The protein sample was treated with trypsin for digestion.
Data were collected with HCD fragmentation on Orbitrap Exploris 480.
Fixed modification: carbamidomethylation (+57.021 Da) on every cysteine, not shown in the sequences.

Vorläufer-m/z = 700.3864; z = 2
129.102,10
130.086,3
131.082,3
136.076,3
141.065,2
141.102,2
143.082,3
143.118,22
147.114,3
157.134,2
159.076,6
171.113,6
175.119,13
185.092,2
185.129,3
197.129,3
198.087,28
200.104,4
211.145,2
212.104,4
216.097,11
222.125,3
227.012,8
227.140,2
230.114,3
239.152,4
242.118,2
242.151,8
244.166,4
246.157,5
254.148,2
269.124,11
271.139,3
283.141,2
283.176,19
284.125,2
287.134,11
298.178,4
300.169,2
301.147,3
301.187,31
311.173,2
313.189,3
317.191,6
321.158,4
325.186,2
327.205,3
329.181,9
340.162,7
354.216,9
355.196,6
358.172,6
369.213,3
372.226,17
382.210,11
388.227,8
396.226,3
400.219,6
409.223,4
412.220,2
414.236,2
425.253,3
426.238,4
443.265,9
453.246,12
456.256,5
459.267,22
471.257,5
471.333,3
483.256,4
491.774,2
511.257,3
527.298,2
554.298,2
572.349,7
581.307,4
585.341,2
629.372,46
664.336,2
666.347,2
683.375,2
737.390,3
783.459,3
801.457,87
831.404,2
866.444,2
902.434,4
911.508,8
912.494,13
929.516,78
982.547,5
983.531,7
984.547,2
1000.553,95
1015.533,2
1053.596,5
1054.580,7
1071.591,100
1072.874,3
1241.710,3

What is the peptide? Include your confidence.
GTGIAAQTAGIAAAAR
Match probability: 0.99

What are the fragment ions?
{"131.082": "a2", "141.065": "b2-H2O", "143.082": "internal AA", "143.118": "internal GI-CO", "157.134": "internal IA-CO", "159.076": "b2", "171.113": "internal GI", "175.119": "y1", "185.129": "internal IA", "198.087": "b3-H2O", "200.104": "internal AQ", "212.104": "internal QT-H2O", "216.097": "b3", "230.114": "internal QT", "242.151": "internal GIA", "246.157": "y2", "271.139": "internal AAQ", "300.169": "y3-NH3", "301.187": "a4", "311.173": "b4-H2O", "313.189": "internal GIAA", "317.191": "y3", "327.205": "internal IAAA", "329.181": "b4", "358.172": "internal QTAG", "372.226": "a5", "382.210": "b5-H2O", "388.227": "y4", "400.219": "b5", "453.246": "b6-H2O", "456.256": "y10-H2O 2+", "459.267": "y5", "471.257": "b6", "491.774": "y11-H2O 2+", "527.298": "y12-H2O 2+", "572.349": "y6", "581.307": "b7-H2O", "629.372": "y7", "801.457": "y9", "911.508": "y10-H2O", "912.494": "y10-NH3", "929.516": "y10", "982.547": "y11-H2O", "983.531": "y11-NH3", "1000.553": "y11", "1071.591": "y12"}